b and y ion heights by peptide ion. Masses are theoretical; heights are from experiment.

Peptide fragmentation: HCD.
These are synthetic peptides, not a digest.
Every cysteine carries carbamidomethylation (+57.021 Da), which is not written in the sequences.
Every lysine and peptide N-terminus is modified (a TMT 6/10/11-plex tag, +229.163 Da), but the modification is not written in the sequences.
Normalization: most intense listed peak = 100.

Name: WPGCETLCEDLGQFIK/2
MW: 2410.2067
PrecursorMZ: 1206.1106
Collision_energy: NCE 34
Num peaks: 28
376.276 48 y1
416.250 100 b1
489.360 17 y2
513.302 1 b2
570.324 4 b3
636.428 19 y3
730.354 4 b4
764.487 6 y4
821.508 21 y5
859.397 10 b5
934.592 34 y6
960.445 9 b6
998.490 35 y15^2
1049.619 11 y7
1073.529 11 b7
1178.662 9 y8
1233.559 5 b8
1338.693 14 y9
1362.602 4 b9
1451.777 4 y10
1477.629 15 b10
1552.824 4 y11
1590.713 3 b11
1647.734 1 b12
1681.867 2 y12
1775.793 2 b13
1922.861 2 b14
1995.972 7 y15

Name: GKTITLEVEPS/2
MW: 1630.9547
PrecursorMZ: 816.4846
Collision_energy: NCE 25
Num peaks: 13
106.050 1 y1
203.103 20 y2
332.145 2 y3
480.318 2 b5^2
536.860 3 b6^2
601.381 16 b7^2
650.916 20 b8^2
715.437 100 b9^2
763.963 5 b10^2
858.581 1 b4
1201.756 2 b7
1300.824 3 b8
1429.867 5 b9

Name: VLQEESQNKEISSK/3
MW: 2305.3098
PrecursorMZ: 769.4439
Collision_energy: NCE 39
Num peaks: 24
329.239 100 b1
376.276 34 y1
442.323 45 b2
463.308 30 y2
550.340 64 y3
570.381 40 b3
575.366 19 y6^2
632.387 21 y7^2
663.424 38 y4
696.417 8 y8^2
699.424 32 b4
739.933 25 y9^2
757.933 16 b9^2
792.466 27 y5
804.454 16 y10^2
822.454 31 b10^2
828.466 23 b5
868.975 10 y11^2
878.996 10 b11^2
915.498 11 b6
933.004 11 y12^2
989.547 35 y13^2
1043.557 6 b7
1157.600 6 b8

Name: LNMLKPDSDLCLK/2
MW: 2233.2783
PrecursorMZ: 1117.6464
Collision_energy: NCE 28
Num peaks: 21
343.254 17 b1
376.276 30 y1
457.297 11 b2
489.360 10 y2
588.338 14 b3
635.883 11 b7^2
649.390 8 y3
701.422 22 b4
736.913 16 b9^2
762.474 59 y4
767.439 16 y9^2
823.981 9 y10^2
889.501 10 y11^2
946.523 20 y12^2
964.534 57 y6
1058.680 99 b5
1176.613 100 y8
1270.759 46 b7
1472.818 37 b9
1533.871 14 y9
1585.902 7 b10

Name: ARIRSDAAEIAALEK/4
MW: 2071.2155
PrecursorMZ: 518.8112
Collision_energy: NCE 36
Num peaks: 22
309.705 6 y3^2
310.189 3 b6^3
333.868 1 b7^3
357.547 4 b8^3
363.750 1 b4^2
376.276 61 y1
400.561 43 b9^3
438.256 19 b10^3
461.935 23 b11^3
464.780 14 b6^2
485.614 5 b12^3
500.298 3 b7^2
505.318 94 y2
535.817 7 b8^2
600.338 100 b9^2
618.402 30 y3
656.880 38 b10^2
689.440 16 y4
692.399 57 b11^2
727.917 41 b12^2
760.477 4 y5
784.460 3 b13^2

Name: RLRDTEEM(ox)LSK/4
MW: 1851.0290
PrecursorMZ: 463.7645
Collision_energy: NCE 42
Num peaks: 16
232.158 1 y2^2
257.499 17 b4^3
291.182 3 b5^3
328.232 8 b3^2
334.196 19 b6^3
362.217 2 y4^2
376.276 54 y1
377.210 38 b7^3
385.745 17 b4^2
426.222 5 b8^3
436.269 3 b5^2
463.308 100 y2
500.790 26 b6^2
565.312 54 b7^2
576.392 16 y3
638.829 3 b8^2